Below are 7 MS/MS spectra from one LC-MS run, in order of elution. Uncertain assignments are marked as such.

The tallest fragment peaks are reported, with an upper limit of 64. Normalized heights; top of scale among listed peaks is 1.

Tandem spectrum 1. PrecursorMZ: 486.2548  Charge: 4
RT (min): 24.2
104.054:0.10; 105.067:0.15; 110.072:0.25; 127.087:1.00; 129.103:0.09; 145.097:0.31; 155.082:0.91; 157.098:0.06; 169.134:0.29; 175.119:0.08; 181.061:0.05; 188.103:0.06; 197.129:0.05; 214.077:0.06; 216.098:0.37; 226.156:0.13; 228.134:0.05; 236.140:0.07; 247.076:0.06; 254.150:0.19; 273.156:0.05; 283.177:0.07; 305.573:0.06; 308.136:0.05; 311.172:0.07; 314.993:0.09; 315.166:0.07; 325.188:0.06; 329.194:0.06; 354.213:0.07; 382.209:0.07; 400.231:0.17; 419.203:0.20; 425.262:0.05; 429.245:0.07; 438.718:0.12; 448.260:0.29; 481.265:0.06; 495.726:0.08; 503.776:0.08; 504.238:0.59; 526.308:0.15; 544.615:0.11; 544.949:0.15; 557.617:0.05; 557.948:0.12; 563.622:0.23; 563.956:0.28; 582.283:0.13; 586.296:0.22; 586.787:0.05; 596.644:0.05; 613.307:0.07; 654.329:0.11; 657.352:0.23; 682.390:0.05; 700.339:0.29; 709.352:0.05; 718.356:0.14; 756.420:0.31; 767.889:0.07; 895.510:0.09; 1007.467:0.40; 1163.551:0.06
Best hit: unassigned

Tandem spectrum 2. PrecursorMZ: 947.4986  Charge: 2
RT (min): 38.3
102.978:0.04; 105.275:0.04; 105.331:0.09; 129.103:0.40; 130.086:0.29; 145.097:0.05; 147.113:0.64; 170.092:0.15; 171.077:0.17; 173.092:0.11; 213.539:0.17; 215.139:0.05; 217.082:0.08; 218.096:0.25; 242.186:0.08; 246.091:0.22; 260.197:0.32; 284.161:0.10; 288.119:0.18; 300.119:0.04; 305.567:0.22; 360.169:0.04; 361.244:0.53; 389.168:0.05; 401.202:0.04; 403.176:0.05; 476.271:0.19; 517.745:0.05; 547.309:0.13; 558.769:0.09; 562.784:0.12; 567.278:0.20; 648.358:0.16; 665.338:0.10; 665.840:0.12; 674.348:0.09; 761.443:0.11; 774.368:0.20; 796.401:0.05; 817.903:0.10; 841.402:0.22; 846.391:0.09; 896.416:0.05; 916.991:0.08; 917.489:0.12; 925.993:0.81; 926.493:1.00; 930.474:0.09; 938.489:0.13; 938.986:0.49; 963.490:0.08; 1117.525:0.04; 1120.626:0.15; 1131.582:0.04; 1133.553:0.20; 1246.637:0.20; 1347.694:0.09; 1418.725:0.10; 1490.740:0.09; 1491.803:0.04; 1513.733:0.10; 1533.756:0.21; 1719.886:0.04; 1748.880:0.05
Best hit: NMR(cit)SQRPYVLTADTLK (fairly confident)
Modifications: citrullination on R3
Calculated monoisotopic mass: 1892.9778 Da
Precursor error: +2.5 ppm
Backbone bonds with an ion: 11 of 15
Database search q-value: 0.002
Protein match: Collagen alpha-3(VI) chain (Col6a3, E9PWQ3)
Protein's organism: Mus musculus
Residues the ladder does not order: N1-M2, S4-R6, P7-Y8
Ion assignments:
y1-H2O	129.103
y1-NH3	130.086
internal TA-CO	145.097
y1	147.113
internal TA	173.092
internal LT	215.139
internal DT	217.082
a2	218.096
y2-H2O	242.186
b2	246.091
y2	260.197
internal TAD	288.119
y3	361.244
internal TADT	389.168
internal LTAD	401.202
b3	403.176
y4	476.271
b8++	517.745
y5	547.309
b9-NH3++	558.769
b9++	567.278
y6	648.358
b11-H2O++	665.338
b11-NH3++	665.840
b11++	674.348
y7	761.443
b6	774.368
b14++	817.903
parent-H2O++	938.489
parent-NH3++	938.986
y10	1120.626
b9	1133.553
b10	1246.637
b11	1347.694
b12	1418.725
b13	1533.756

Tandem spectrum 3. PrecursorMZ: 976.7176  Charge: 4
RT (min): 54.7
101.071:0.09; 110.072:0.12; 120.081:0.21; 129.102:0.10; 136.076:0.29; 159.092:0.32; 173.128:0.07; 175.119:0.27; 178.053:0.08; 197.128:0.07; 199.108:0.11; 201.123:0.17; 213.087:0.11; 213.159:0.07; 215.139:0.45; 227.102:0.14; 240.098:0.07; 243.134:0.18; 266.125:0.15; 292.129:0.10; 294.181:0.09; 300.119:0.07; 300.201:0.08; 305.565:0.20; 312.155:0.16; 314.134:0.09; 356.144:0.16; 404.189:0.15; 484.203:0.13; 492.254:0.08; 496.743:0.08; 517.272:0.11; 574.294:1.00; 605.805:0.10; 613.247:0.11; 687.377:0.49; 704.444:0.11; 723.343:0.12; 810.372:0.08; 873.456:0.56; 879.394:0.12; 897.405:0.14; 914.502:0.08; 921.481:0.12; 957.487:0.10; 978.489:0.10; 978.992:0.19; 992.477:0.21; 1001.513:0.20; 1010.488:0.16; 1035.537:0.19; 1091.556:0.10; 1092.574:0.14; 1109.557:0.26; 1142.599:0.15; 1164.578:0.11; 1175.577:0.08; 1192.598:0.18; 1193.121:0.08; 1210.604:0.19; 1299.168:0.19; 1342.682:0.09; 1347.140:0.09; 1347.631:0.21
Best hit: EQQSHLSSIVTPEEQEFVNKNAQDYQWIGLNDR at M+1 (doubtful); or EQQSHLSSIVTPEEQEFVNKN(deam)AQDYQWIGLNDR (doubtful); or EQQSHLSSIVTPEEQEFVN(deam)KNAQDYQWIGLNDR (doubtful); or EQQSHLSSIVTPEEQEFVNKNAQ(deam)DYQWIGLNDR (doubtful)
Ion assignments for the leading candidate:
imm(Q)	101.071
imm(H)	110.072
imm(F)	120.081
imm(Y)	136.076
imm(W)	159.092
internal LS-CO	173.128
y1	175.119
internal TP	199.108
internal LS	201.123
internal IV	213.159
internal PE	227.102
b2-H2O	240.098
internal YQ	292.129
internal PEE	356.144
y3	404.189
internal PEEQ	484.203
y8-H2O++	492.254
b9-H2O++	496.743
y4	517.272
y5	574.294
b11++	605.805
internal PEEQE	613.247
y6	687.377
b6	723.343
b7	810.372
y7	873.456
b8-H2O	879.394
b8	897.405
b9-H2O	992.477
y8	1001.513
b9	1010.488
b10-H2O	1091.556
b10-H2O iso1	1092.574
b10	1109.557
y9	1164.578
b11-H2O	1192.598
b11	1210.604
y22++	1347.140
y22++ iso1	1347.631

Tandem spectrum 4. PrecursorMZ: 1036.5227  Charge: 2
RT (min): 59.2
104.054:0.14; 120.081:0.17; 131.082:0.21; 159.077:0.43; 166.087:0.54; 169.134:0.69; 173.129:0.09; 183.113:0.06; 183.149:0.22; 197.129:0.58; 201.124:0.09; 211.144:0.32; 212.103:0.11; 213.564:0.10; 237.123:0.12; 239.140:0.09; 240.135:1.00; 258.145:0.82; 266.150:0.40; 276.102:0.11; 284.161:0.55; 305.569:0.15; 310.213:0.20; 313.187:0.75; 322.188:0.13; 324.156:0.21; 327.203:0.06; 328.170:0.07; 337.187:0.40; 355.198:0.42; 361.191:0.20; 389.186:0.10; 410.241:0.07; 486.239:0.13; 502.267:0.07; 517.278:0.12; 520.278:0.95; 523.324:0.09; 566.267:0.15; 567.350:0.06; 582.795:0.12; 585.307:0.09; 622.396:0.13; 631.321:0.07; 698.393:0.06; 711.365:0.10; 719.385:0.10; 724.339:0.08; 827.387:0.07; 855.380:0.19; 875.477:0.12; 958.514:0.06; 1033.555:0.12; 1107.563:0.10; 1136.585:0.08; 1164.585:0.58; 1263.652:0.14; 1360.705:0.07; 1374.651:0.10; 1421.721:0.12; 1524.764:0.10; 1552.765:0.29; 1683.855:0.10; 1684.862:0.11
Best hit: LSGMPLVSANHGVTGMPVSAF (confident)
Modifications: none
Calculated monoisotopic mass: 2071.0231 Da
Precursor error: +3.8 ppm
Backbone bonds with an ion: 13 of 20
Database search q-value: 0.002
Protein match: Collagen alpha-1(X) chain (Col10a1, Q05306)
Protein's organism: Mus musculus
Specificity: one end was not made by the enzyme
Residues the ladder does not order: L1-S2, L6-V7, S8-H11, T14-G15, P17-V18
Ion assignments:
imm(M)	104.054
imm(F)	120.081
internal SA-CO	131.082
internal SA	159.077
y1	166.087
internal PV-CO	169.134
a2	173.129
b2-H2O	183.113
internal PL-CO	183.149
internal PV	197.129
b2	201.124
internal PL	211.144
y2	237.123
b3-H2O	240.135
b3	258.145
internal PVS-H2O	266.150
internal SGM	276.102
internal PVS	284.161
internal PLV	310.213
y3	324.156
internal MPV	328.170
internal PVSA	355.198
a4	361.191
b4	389.186
b5	486.239
y5-H2O	502.267
y5	520.278
b12++	582.795
b7	698.393
b15++	711.365
b11	1107.563
a12	1136.585
b12	1164.585
b13	1263.652
y14	1374.651
b15	1421.721
a16	1524.764
b16	1552.765
y17	1683.855
y17 iso1	1684.862

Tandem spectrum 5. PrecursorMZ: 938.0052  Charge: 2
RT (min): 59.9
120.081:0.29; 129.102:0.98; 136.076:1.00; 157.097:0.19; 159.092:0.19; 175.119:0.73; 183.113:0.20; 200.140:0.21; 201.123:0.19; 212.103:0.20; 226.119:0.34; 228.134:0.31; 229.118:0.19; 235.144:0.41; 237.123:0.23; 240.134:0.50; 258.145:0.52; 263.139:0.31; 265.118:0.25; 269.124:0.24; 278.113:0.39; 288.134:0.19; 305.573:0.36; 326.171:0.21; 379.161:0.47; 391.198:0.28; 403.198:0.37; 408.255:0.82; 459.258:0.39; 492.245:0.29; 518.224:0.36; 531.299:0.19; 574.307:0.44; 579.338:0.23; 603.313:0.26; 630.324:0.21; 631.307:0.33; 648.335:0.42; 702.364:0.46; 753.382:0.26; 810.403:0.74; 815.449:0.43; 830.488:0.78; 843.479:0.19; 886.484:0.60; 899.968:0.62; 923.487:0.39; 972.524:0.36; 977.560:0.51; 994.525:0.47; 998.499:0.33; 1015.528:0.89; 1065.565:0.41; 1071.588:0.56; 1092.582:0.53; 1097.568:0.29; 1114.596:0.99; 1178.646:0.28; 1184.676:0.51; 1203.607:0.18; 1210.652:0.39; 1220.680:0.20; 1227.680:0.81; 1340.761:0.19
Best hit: GVTYNIIVEALQNQR(cit)R (confident)
Modifications: citrullination on R15
Calculated monoisotopic mass: 1874.0010 Da
Precursor error: -2.8 ppm
Backbone bonds with an ion: 11 of 15
Protein match: Fibronectin (Fn1, P11276)
Protein's organism: Mus musculus
Residues the ladder does not order: G1-V2, Y4-N5, N13-R15
Ion assignments:
a2	129.102
imm(Y)	136.076
b2	157.097
y1	175.119
internal VT-H2O	183.113
internal NI-CO	200.140
internal VT	201.123
internal NI	228.134
internal VE	229.118
internal TY-CO	237.123
b3-H2O	240.134
b3	258.145
internal TY	265.118
internal YN	278.113
internal TYN	379.161
internal YNI	391.198
b4-H2O	403.198
internal TYNI	492.245
b5-NH3	518.224
y4	574.307
b6-H2O	630.324
b6-NH3	631.307
b6	648.335
y5	702.364
y6	815.449
y7	886.484
y8-NH3	998.499
y8	1015.528
y9-NH3	1097.568
y9	1114.596
y10-NH3	1210.652
y10	1227.680
y11	1340.761

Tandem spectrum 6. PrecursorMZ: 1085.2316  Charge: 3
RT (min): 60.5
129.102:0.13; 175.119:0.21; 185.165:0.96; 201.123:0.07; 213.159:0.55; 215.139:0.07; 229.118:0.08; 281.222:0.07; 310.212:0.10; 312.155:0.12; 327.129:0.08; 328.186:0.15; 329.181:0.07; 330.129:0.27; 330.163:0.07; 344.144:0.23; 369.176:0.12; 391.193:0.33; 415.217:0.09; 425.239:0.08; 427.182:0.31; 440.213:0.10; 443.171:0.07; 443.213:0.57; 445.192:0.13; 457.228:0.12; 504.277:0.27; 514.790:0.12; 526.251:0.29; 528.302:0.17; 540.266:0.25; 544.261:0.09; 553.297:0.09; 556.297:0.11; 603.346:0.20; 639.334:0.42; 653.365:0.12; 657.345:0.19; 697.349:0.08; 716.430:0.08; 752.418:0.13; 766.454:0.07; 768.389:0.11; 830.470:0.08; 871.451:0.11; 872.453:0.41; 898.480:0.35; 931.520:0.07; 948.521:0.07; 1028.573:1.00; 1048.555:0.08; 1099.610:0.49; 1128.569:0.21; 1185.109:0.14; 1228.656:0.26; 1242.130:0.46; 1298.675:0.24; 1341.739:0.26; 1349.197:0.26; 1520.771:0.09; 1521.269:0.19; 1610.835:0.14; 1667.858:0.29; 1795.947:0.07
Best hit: IVDDLTINLC(cam)NSVKGPGDLEAPTNLVISER at M+1 (fairly confident)
Modifications: carbamidomethylation on C10
Calculated monoisotopic mass: 3251.6708 Da
Backbone bonds with an ion: 23 of 29
Protein match: Collagen alpha-1(XII) chain (Col12a1, Q60847)
Protein's organism: Mus musculus
Residues the ladder does not order: I1-V2, N11-V13, P16-D18, S28-E29
Ion assignments:
y1	175.119
a2	185.165
internal IS	201.123
b2	213.159
internal LT	215.139
internal DL	229.118
internal DLT-H2O	312.155
internal GPGD	327.129
b3	328.186
internal TIN	329.181
internal VDD	330.129
internal DLT	330.163
internal DDL	344.144
y3	391.193
a4	415.217
b4	443.213
internal DDLT	445.192
y4	504.277
y9++	514.790
a5	528.302
b5	556.297
y5	603.346
b6-H2O	639.334
b6	657.345
y6	716.430
b7-H2O	752.418
y7	830.470
y17++	898.480
y8	931.520
y9	1028.573
y20++	1048.555
y10	1099.610
y21++	1128.569
y22++	1185.109
y11	1228.656
y23++	1242.130
y24++	1298.675
y12	1341.739
y25++	1349.197
y28++	1520.771
y28++ iso1	1521.269
y15	1610.835
y16	1667.858
y17	1795.947

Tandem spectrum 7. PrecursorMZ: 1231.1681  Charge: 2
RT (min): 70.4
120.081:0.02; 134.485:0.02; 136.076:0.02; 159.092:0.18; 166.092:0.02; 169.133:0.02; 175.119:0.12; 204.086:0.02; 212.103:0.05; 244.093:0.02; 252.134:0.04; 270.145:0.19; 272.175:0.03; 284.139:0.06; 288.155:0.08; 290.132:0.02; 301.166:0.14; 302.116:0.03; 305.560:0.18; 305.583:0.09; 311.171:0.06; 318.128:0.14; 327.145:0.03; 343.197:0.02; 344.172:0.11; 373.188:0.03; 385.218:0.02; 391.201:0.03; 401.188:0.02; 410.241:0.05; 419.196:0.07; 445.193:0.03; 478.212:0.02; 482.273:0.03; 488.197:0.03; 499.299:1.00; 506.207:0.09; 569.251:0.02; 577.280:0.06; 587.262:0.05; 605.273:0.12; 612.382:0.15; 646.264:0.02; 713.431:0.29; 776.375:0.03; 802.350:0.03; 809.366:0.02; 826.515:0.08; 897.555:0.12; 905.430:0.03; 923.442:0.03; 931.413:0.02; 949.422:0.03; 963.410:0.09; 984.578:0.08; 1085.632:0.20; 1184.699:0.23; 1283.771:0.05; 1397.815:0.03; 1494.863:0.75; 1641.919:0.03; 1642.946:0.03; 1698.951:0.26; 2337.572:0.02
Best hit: VSTMWRGFPNVVTSAITLPNIR at M+2 (confident)
Modifications: none
Calculated monoisotopic mass: 2458.3155 Da
Backbone bonds with an ion: 17 of 21
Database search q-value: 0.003
Protein match: Proteoglycan 4 (Prg4, Q9JM99)
Protein's organism: Mus musculus
Residues the ladder does not order: V1-T3, P19-I21
Ion assignments:
imm(F)	120.081
imm(W)	159.092
y1	175.119
internal PN	212.103
b3-H2O	270.145
b3	288.155
internal MW-CO	290.132
internal PNV	311.171
internal MW	318.128
y3-NH3	385.218
a4	391.201
b4-H2O	401.188
internal PNVV	410.241
b4	419.196
y4-NH3	482.273
y4	499.299
internal STMW	506.207
a5	577.280
b5-H2O	587.262
b5	605.273
y5	612.382
y6	713.431
y7	826.515
y8	897.555
y9	984.578
y10	1085.632
y11	1184.699
y12	1283.771
y13	1397.815
y14	1494.863
y15	1641.919
y15 iso1	1642.946
y16	1698.951

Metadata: The sample comes from Mus musculus. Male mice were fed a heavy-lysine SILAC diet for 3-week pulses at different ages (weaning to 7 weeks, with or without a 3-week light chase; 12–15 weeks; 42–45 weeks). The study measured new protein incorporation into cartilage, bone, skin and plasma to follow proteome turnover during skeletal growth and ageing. Enzyme used for proteolysis: trypsin. Tandem mass spectra were obtained by HCD.